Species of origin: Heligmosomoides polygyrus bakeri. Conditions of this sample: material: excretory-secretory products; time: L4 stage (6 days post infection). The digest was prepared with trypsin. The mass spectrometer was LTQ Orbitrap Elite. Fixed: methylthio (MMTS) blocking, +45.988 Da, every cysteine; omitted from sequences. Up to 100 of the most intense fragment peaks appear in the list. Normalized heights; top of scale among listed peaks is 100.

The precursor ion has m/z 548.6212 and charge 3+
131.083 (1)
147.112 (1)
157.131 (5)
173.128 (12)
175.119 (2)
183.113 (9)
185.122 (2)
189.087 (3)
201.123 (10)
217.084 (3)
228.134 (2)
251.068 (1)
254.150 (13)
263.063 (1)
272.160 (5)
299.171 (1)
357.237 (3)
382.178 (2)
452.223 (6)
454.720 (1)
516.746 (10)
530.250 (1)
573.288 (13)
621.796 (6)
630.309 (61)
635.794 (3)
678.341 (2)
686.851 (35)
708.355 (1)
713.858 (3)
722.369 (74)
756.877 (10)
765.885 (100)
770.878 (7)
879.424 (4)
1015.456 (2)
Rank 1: LSAINLENNETNRR
Match confidence: firm, 99%
Mods: none; Calculated mass: 1642.8387 Da; Precursor mass error: +1.9 ppm; From protein: Fructose-bisphosphate aldolase (HPBE_LOCUS19354, A0A3P8F538); Observed mass: 1642.842 Da
Peak assignments: a2 = 173.128 | y1 = 175.119 | b2-H2O = 183.113 | b2 = 201.123 | internal-IN = 228.134 | b3-H2O = 254.150 | b3 = 272.160 | internal-AIN = 299.171 | y7++ = 452.223 | y8++ = 516.746 | y9++ = 573.288 | y10-NH3++ = 621.796 | y10++ = 630.309 | y11-NH3++ = 678.341 | y11++ = 686.851 | y12-NH3++ = 713.858 | y12++ = 722.369 | y13-H2O++ = 756.877 | y13++ = 765.885 | y8-NH3 = 1015.456